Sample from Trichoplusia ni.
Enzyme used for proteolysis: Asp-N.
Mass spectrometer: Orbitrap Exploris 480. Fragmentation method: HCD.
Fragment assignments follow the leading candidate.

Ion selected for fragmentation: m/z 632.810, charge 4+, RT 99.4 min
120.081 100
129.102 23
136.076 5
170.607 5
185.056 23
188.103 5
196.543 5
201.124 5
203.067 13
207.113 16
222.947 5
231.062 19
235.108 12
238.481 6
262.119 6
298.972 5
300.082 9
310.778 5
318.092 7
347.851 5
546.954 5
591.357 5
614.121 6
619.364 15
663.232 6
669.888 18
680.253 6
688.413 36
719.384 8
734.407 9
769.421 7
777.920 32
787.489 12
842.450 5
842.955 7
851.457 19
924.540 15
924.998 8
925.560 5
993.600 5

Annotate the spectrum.
y5 = 591.357; y6 = 688.413; y7 = 787.489; y8 = 924.540; y12++ = 619.364; y13++ = 669.888; y14++ = 734.407; y15++ = 777.920; y16++ = 851.457; y17++ = 924.998; b2 = 231.062; b3 = 318.092; b6 = 680.253; y15-NH3++ = 769.421; y16-H2O++ = 842.450; y16-NH3++ = 842.955; b3-H2O = 300.082; b6-NH3 = 663.232; a2 = 203.067; int. SF-CO = 207.113; int. SF = 235.108; int. FN = 262.119; Imm-F = 120.081

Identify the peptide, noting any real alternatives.
1. DDSFNTFFSETGAGKHVPRAVFV - 99%